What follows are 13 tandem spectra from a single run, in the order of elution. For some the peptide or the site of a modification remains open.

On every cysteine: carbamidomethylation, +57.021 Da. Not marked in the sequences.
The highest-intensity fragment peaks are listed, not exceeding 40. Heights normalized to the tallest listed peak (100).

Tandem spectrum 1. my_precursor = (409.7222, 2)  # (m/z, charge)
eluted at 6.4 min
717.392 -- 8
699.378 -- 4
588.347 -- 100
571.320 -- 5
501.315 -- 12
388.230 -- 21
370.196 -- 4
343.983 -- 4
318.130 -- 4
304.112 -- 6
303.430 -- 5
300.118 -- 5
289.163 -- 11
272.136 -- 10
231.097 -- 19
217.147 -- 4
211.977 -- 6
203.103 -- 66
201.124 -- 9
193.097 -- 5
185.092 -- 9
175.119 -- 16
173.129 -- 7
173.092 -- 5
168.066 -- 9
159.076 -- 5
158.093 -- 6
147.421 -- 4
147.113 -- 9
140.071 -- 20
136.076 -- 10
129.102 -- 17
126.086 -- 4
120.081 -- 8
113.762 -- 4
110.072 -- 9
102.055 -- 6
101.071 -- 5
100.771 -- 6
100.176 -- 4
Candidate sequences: not identified

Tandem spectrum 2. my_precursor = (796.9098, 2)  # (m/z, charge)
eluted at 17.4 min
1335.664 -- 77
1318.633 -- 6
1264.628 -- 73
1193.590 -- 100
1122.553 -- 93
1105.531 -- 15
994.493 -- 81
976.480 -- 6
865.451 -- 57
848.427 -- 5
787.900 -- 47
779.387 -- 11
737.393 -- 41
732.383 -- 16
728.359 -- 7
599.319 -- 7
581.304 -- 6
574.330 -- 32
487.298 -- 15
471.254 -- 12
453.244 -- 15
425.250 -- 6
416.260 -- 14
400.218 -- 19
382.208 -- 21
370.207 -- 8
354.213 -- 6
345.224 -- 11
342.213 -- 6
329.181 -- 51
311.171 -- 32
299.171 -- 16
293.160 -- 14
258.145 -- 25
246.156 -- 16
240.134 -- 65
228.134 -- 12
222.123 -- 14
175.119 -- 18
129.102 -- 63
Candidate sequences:
  EKAAAQEQYSAAVAR - 0.99
Chemical formula: C67H109N21O24
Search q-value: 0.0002
Order taken from the database: none
Peak labels:
1193.590: y11
1122.553: y10
994.493: y9
1335.664: y13
1264.628: y12
240.134: b2-18
865.451: y8
329.181: b3
787.900: parent-18(2+)
737.393: y7
574.330: y6
311.171: b3-18
258.145: b2
382.208: b4-18
400.218: b4
175.119: y1
246.156: y2
732.383: y14(2+)
487.298: y5
453.244: b5-18
1105.531: y10-17
416.260: y4
471.254: b5
345.224: y3
599.319: b6
728.359: b7
342.213: internal-KAAA
976.480: y9-18
1318.633: y13-17
581.304: b6-18
848.427: y8-17

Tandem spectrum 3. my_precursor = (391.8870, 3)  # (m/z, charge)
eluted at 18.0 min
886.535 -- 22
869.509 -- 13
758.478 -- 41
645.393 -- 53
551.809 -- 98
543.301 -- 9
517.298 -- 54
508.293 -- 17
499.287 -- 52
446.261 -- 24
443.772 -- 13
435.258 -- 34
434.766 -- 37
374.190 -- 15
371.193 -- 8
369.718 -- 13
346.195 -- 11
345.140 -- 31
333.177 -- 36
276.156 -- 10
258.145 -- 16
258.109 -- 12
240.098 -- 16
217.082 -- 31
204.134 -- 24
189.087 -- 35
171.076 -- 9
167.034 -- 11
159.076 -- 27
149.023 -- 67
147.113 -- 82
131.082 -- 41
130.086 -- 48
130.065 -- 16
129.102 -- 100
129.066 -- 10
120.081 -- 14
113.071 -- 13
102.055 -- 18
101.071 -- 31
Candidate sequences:
  ASEQLKALGEK - 0.99
Chemical formula: C50H88N14O18
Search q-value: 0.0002
Order taken from the database: none
Peak labels:
129.102: y1-18
551.809: y10(2+)
147.113: y1
517.298: y5
645.393: y6
499.287: y5-18
130.086: y1-17
131.082: a2
758.478: y7
434.766: y8-18(2+)
333.177: y3
189.087: internal-SE-28
435.258: y8-17(2+)
217.082: internal-SE
101.071: immonium Q
345.140: internal-SEQ
159.076: b2
446.261: y4
886.535: y8
102.055: immonium E
508.293: y9(2+)
240.098: internal-EQ-18
258.145: y2-18
869.509: y8-17
443.772: y8(2+)
258.109: internal-EQ
276.156: y2
543.301: y10-17(2+)
371.193: internal-EQL

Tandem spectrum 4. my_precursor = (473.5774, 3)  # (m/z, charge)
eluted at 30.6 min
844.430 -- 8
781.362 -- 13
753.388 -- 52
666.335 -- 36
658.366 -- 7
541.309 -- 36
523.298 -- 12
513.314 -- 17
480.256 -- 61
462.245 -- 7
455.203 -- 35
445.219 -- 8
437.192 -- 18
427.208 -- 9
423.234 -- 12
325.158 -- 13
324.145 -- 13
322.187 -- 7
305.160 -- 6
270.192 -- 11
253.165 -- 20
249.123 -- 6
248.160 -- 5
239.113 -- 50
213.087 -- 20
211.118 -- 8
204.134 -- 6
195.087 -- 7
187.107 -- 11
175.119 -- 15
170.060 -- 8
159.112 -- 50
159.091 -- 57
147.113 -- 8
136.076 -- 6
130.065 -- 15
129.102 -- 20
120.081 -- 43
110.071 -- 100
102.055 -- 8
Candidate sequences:
  LSSLSSLGDSAPER - 0.60
  another sequence or form - 0.40
Peak labels:
175.119: y1
844.430: y8
102.055: immonium E

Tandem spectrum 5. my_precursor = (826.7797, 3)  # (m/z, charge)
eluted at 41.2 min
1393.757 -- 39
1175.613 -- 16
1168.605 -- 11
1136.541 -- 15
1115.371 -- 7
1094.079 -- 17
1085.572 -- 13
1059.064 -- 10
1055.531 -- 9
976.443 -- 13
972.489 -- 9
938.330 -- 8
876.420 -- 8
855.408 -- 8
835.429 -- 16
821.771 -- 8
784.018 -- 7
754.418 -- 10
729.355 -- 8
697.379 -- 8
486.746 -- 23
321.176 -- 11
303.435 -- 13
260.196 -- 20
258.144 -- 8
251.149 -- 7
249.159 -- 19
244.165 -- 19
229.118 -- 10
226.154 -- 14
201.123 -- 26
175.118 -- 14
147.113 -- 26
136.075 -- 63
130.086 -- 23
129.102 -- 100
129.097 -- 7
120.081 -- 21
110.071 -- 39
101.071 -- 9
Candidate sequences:
  KYASSANLHLPKLSISETYDLK - 0.90
Chemical formula: C112H180N28O35
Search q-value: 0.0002
Order taken from the database: A3-L8, P11-K12, S14-I15, S16-D20
Peak labels:
129.102: y1-18
136.075: immonium Y
1393.757: y12
110.071: immonium H
201.123: internal-LS
147.113: y1
486.746: b9(2+)
130.086: y1-17
260.196: y2
1094.079: y20(2+)
835.429: b8
1175.613: y21(2+)
226.154: internal-PK
1085.572: b10
1168.605: y10
229.118: internal-DL
972.489: b9
1055.531: y9
855.408: y7
697.379: y12(2+)
251.149: internal-LH

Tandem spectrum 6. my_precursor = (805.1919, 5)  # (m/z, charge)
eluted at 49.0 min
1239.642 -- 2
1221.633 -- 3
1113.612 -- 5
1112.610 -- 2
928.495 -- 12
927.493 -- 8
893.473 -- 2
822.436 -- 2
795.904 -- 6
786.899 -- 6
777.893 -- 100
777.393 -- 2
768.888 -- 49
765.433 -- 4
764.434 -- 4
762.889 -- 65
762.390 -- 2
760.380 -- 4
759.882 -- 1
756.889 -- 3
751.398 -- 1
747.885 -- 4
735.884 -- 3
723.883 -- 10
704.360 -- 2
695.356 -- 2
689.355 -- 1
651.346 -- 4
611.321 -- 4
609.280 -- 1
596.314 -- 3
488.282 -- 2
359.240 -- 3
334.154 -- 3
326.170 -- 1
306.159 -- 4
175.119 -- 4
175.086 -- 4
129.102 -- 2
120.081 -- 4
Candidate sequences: no peptide assigned

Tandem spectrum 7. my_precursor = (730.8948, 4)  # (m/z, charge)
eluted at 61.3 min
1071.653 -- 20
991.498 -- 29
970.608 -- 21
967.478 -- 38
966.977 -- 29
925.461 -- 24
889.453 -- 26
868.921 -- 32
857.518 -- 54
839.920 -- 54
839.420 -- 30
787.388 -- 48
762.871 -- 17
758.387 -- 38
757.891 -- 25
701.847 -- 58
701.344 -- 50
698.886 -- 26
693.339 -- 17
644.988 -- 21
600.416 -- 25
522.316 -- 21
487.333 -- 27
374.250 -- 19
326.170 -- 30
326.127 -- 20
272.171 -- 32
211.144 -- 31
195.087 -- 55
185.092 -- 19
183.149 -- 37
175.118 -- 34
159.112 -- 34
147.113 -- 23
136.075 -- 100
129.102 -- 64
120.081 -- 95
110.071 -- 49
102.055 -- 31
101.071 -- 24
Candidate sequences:
  GHMLENHVERLWAYLTIQELLAKR - 0.90
Chemical formula: C132H210N38O35S
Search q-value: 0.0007
Order taken from the database: G1-H2, L4-A13, Q18-E19, A22-K23
Peak labels:
136.075: immonium Y
195.087: b2
857.518: y7
110.071: immonium H
787.388: b13(2+)
967.478: b16-17(2+)
175.118: y1
868.921: b14(2+)
102.055: immonium E
966.977: b16-18(2+)
487.333: y4
600.416: y5
101.071: immonium Q
925.461: b15(2+)
970.608: y8
326.127: b3
1071.653: y9
374.250: y3

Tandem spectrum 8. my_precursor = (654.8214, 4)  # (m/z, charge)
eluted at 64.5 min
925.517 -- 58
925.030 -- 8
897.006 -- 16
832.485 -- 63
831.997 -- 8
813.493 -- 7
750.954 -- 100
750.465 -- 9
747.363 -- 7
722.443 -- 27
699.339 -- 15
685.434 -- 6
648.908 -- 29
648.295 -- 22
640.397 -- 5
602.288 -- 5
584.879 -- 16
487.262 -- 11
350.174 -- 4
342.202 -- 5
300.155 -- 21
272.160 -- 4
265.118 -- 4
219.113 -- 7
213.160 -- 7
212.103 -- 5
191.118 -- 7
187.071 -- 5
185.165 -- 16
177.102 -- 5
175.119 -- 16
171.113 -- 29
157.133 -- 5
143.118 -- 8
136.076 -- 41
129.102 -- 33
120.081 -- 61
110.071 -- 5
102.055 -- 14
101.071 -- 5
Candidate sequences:
  FFKPAM[Oxidation]PFDLMVYVTNPDGSPAR - 0.35
  FFKPAMPFDLM[Oxidation]VYVTNPDGSPAR - 0.20
  another sequence or form - 0.45
Peak labels, taking the likeliest candidate:
120.081: immonium F
136.076: immonium Y
175.119: y1
699.339: y7
487.262: y5
602.288: y6
350.174: y7(2+)

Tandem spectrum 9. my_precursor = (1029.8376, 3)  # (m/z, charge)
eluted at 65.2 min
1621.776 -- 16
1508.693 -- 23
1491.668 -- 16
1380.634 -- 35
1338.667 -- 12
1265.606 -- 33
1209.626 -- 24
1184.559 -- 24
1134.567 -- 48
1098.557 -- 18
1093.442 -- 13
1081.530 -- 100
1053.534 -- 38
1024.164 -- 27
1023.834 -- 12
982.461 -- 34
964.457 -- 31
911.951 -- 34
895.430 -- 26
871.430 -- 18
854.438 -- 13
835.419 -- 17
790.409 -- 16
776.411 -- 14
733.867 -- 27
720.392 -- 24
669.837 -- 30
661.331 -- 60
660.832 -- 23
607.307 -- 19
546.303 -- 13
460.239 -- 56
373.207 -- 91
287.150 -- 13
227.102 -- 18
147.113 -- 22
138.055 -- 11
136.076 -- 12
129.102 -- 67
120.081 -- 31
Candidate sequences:
  FRIEDSFSVKEQLQDMGLEDLFSPEK - 0.99
Chemical formula: C137H211N33O46S
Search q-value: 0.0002
Order taken from the database: F1-E4, S6-F7, G17-L18, P24-E25
Peak labels:
1081.530: b9
373.207: y3
129.102: y1-18
661.331: b5
460.239: y4
1134.567: y10
1053.534: a9
1380.634: y12
911.951: b15(2+)
982.461: b8
1265.606: y11
964.457: y8
120.081: immonium F
669.837: b11(2+)
733.867: b12(2+)
1024.164: parent-17(3+)
895.430: b7
1209.626: b10
720.392: y6
1184.559: b20(2+)
660.832: b11-18(2+)
1508.693: y13
147.113: y1
607.307: y5
227.102: internal-PE
835.419: y7
790.409: b13(2+)
1621.776: y14
1491.668: y13-17
287.150: b2-17
854.438: b14(2+)
546.303: b4
1023.834: parent-18(3+)
1338.667: b11

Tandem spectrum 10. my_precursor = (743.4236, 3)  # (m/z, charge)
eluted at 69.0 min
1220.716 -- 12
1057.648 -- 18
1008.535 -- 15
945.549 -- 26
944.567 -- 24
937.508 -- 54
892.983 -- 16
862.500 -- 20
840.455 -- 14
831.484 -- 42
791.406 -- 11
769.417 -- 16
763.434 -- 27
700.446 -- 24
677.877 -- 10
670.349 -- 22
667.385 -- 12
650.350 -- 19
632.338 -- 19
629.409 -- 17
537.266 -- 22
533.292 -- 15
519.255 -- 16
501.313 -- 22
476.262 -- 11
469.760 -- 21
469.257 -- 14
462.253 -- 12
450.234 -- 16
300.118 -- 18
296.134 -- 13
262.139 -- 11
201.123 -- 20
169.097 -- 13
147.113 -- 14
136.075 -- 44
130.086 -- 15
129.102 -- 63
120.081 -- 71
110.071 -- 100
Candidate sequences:
  DLKELVFYYLIMAKGGIVR - 0.90
Chemical formula: C106H170N24O26S
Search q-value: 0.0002
Order taken from the database: D1-L2, K3-Y8, G16-R19
Peak labels:
120.081: immonium F
136.075: immonium Y
831.484: y8
700.446: y7
944.567: y9
501.313: y5
201.123: a2
1057.648: y10
629.409: y6
892.983: b15(2+)
1008.535: b8
1220.716: y11
667.385: y17(3+)

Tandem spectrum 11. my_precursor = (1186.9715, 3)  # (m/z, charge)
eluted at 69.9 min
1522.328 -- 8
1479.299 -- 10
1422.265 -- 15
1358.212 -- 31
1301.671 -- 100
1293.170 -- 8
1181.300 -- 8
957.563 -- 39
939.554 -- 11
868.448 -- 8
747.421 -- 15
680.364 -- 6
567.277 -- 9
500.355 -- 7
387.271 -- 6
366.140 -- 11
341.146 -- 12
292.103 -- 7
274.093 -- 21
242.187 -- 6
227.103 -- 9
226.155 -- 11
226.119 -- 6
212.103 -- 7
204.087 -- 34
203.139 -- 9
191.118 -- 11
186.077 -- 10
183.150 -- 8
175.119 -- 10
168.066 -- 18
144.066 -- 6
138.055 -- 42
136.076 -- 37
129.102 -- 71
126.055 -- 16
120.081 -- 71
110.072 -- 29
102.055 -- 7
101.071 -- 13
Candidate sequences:
  VSESLSLKLPPNVVEESARASFSVLGDILGSAMR - 0.60
  another sequence or form - 0.40
Peak labels:
1301.671: y25(2+)
120.081: immonium F
957.563: b9
1358.212: y26(2+)
1422.265: y27(2+)
747.421: y7
939.554: b9-18
175.119: y1
1181.300: parent-17(3+)
1293.170: y25-17(2+)
1522.328: y29(2+)
102.055: immonium E
212.103: internal-PN
242.187: internal-LK

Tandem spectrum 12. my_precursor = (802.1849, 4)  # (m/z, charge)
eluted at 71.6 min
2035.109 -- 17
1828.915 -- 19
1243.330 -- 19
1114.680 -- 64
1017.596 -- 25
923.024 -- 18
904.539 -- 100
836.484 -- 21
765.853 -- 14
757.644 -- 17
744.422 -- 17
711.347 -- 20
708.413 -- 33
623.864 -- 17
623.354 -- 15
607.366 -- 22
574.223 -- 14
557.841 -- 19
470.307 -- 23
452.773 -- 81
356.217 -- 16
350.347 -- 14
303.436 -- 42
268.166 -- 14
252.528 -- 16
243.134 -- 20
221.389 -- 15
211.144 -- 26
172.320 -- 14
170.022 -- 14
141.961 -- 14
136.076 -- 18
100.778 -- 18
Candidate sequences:
  GGVDDEVTLSAYITIALLEMPLPVTHPVVR - 0.90
Chemical formula: C145H237N35O44S
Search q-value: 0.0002
Order taken from the database: G1-I15, A16-L17, L18-E19, P21-L22, P23-V24, P27-R30
Peak labels:
904.539: y8
452.773: y8(2+)
1114.680: y10
708.413: y6
211.144: internal-PL
470.307: y4
607.366: y5
836.484: y15(2+)
243.134: internal-LE
557.841: y10(2+)
136.076: immonium Y
744.422: y13(2+)
356.217: internal-LLE
623.354: y11(2+)

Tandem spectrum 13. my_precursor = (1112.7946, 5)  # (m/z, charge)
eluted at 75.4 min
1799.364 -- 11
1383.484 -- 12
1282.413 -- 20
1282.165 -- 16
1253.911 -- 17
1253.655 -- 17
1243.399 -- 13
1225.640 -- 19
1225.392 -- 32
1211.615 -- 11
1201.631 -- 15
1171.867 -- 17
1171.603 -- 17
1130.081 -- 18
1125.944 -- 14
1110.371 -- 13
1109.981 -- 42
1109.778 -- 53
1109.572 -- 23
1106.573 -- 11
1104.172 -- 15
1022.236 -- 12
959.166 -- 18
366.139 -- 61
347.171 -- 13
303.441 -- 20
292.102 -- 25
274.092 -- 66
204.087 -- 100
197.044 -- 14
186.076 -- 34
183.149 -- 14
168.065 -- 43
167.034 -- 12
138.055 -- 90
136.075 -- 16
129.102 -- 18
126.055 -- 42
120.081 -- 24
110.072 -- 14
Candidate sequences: no peptide assigned

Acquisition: Species listed for the study: Homo sapiens and Mycobacterium tuberculosis H37Rv. Conditions of this sample: material: exhaled breath condensate; extract: total protein, trypsin digest. The proteins were cleaved with trypsin. Mass spectrometer: Q Exactive HF-X.